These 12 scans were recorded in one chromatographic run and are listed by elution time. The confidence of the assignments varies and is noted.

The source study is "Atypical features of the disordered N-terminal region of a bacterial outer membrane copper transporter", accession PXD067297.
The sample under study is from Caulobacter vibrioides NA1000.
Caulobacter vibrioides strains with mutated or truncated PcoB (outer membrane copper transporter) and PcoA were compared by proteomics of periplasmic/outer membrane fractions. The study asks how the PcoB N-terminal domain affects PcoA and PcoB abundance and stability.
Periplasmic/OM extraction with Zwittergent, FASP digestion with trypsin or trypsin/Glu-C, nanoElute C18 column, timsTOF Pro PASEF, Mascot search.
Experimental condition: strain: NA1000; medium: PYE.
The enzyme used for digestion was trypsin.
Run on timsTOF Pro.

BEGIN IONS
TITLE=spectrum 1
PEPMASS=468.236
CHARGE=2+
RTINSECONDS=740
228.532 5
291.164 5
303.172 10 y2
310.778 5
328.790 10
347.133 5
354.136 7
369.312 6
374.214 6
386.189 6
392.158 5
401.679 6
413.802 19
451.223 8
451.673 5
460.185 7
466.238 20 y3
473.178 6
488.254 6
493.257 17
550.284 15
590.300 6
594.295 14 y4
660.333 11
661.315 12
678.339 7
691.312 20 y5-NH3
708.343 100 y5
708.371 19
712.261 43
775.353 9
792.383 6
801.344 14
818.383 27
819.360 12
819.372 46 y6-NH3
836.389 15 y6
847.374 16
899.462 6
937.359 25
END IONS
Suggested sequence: VQNQYQR [very high, 99%]
Chemical formula: C39H62N14O13; Monoisotopic mass: 934.4621 Da; Protein match: LemA protein (CCNA_03568, A0A0H3CDF3); Species: Caulobacter vibrioides; Residues whose order the peaks leave open: Q6-R7

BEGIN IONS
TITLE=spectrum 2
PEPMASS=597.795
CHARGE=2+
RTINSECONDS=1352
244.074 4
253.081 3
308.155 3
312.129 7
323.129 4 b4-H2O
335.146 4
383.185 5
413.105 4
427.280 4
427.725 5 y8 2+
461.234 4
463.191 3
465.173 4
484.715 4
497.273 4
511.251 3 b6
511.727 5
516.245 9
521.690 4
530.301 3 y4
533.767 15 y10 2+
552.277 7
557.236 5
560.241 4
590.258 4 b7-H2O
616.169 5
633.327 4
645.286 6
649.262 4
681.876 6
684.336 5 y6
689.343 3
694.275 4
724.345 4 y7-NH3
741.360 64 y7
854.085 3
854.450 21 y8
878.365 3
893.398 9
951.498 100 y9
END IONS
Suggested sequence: GADPIGN(-17.03)GQLNR [moderate, 70%]; or something unlisted [very low, 30%]

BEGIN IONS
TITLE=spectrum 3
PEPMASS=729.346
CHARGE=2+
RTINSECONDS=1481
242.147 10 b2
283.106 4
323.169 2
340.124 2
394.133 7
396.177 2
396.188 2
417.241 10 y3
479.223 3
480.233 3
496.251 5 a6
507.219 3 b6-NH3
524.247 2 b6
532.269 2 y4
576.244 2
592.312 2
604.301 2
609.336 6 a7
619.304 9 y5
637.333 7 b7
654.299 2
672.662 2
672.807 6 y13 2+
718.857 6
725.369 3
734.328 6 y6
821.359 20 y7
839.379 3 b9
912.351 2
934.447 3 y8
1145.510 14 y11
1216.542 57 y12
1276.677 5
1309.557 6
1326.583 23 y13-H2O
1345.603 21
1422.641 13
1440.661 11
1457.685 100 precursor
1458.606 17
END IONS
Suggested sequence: IQAN(-17.03)GGLSDSDIER [moderate, 70%]; or something unlisted [very low, 30%]

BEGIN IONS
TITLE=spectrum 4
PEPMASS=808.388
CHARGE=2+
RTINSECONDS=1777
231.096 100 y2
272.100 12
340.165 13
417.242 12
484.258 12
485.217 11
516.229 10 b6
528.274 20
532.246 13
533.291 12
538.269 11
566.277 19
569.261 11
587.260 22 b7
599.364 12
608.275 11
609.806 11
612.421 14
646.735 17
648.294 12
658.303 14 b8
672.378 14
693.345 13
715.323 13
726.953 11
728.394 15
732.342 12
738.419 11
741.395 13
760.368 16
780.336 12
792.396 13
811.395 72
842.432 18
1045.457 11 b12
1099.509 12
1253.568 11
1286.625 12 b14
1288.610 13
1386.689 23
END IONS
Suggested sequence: GVC(+57.02)GAAAATGQTQLVPD [high, 90%]
Chemical formula: C66H110N20O25S; Monoisotopic mass: 1614.7672 Da; Protein match: GAF domain-containing protein (CCNA_02362, A0A0H3CA94); Species: Caulobacter vibrioides; Residues whose order the peaks leave open: G1-A6, T9-T12, Q13-L14, P16-D17

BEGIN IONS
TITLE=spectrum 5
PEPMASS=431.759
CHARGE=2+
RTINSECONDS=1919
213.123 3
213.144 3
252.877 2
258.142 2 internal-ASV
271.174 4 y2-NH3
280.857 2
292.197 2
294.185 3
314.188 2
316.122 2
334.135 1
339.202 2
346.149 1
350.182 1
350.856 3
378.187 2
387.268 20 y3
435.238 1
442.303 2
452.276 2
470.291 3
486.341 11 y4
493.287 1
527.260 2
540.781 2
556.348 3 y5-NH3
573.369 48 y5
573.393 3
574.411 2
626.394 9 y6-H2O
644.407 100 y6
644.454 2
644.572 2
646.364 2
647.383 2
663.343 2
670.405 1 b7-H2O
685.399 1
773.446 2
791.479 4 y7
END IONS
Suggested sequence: AFASVVLR [very high, 99%]
Chemical formula: C40H67N11O10; Monoisotopic mass: 861.5072 Da; Protein match: 3-ketoacyl-CoA thiolase (CCNA_00075, A0A0H3C565); Species: Caulobacter vibrioides; Residues whose order the peaks leave open: V6-R8

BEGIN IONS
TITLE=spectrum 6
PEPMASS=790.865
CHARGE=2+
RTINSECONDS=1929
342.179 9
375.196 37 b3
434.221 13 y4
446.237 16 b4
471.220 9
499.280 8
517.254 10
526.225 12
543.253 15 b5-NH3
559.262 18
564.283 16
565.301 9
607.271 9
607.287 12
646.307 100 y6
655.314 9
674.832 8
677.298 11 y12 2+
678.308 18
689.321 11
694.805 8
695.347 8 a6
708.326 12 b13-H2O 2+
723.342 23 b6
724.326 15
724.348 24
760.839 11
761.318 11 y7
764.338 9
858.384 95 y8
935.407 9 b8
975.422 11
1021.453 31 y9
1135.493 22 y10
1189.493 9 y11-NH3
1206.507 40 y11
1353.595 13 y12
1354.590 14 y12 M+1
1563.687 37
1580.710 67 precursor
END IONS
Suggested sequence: NLFANYPDPDKTGE [very high, 99%]
Chemical formula: C70H101N17O25; Monoisotopic mass: 1579.7155 Da; Protein match: TonB-dependent outer membrane receptor (CCNA_01149, A0A0H3C8R7); Species: Caulobacter vibrioides; Residues whose order the peaks leave open: N1-L2, P9-D10, K11-E14

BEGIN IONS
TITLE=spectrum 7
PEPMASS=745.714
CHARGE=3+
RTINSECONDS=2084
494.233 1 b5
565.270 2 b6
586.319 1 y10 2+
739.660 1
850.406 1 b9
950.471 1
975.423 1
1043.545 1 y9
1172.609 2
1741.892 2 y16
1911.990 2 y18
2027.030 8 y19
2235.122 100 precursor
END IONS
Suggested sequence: AHDGLAAVDVDKPSDLDLVRE [high, 90%]
Chemical formula: C95H155N27O35; Monoisotopic mass: 2234.1179 Da; Protein match: MobA-like NTP transferase domain protein (CCNA_01211, A0A0H3C7K8); Species: Caulobacter vibrioides; Residues whose order the peaks leave open: A1-H2, G4-L5, A7-D9, V10-D11, P13-E21

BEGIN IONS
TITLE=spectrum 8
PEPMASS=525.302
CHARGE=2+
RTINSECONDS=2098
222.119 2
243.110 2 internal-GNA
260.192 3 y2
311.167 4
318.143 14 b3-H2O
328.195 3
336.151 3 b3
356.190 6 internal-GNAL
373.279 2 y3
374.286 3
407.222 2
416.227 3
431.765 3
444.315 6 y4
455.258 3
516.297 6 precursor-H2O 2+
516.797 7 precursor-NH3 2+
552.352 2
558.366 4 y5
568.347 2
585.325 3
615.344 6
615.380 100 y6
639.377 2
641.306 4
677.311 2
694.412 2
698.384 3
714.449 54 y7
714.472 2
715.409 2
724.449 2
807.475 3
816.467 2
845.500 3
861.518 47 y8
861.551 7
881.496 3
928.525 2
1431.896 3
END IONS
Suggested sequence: STFVGNALLK [very high, 99%]
Chemical formula: C48H80N12O14; Monoisotopic mass: 1048.5917 Da; Protein match: dITP/XTP pyrophosphatase (CC_0146, Q9ABS4); Species: Caulobacter vibrioides; Residues whose order the peaks leave open: S1-T2, L9-K10

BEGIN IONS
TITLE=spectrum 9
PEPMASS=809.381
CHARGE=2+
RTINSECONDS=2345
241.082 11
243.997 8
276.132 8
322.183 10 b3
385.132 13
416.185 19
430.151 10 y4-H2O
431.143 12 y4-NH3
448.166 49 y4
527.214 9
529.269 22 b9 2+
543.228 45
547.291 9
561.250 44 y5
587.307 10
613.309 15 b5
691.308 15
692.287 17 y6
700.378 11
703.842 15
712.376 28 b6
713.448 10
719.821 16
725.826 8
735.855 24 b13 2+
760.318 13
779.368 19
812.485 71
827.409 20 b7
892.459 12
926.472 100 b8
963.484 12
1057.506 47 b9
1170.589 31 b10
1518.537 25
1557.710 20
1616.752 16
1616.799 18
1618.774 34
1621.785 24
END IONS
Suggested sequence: HIAQYVDVMIGNEE [very high, 99%]
Chemical formula: C70H108N18O24S; Monoisotopic mass: 1616.7505 Da; Protein match: 2-dehydro-3-deoxygluconokinase (CCNA_01563, A0A0H3C7R2); Species: Caulobacter vibrioides; Residues whose order the peaks leave open: H1-A3, Q4-Y5, G11-E13

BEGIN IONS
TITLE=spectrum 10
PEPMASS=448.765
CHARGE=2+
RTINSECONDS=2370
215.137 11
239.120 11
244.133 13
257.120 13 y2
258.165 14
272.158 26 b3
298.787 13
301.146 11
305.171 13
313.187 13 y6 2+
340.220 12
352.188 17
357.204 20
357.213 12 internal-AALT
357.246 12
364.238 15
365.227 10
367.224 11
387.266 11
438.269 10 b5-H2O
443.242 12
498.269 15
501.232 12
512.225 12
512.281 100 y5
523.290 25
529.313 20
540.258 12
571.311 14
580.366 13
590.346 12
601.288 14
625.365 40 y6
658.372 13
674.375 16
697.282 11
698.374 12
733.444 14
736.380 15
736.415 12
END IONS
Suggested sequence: TGILAALTH [very low, 30%]; or something unlisted [moderate, 70%]

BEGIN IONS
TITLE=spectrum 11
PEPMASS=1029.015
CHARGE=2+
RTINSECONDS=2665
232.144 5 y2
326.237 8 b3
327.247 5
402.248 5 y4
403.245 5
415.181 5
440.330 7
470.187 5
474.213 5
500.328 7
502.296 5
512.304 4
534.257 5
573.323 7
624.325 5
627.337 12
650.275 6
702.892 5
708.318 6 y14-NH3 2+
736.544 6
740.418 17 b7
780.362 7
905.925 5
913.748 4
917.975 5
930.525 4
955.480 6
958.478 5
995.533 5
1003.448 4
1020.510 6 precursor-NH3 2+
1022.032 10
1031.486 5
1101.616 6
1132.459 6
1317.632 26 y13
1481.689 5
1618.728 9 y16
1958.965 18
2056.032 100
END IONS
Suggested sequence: VLLIDADPQ(+0.98)GNC(+57.02)STGLGIGR [low, 40%]; or VLLIDADPQGN(+0.98)C(+57.02)STGLGIGR [very low, 25%]; or something unlisted [very low, 35%]
The doubt is over which residue is modified.

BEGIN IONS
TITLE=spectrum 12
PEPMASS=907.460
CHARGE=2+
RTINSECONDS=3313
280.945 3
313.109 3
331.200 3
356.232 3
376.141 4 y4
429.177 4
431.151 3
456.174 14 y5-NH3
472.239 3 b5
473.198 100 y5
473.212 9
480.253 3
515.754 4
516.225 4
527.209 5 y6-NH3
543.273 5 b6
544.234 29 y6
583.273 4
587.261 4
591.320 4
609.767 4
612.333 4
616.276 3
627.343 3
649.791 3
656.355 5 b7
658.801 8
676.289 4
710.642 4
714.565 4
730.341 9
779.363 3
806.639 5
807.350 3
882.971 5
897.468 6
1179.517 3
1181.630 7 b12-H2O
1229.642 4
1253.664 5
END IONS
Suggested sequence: TLAGEAITDILTAAPGNGE [high, 90%]
Chemical formula: C77H128N20O30; Monoisotopic mass: 1812.9105 Da; Protein match: Phosphoglucomutase (CCNA_00083, A0A0H3C2P3); Species: Caulobacter vibrioides; Residues whose order the peaks leave open: T1-E5, T8-A13, G16-E19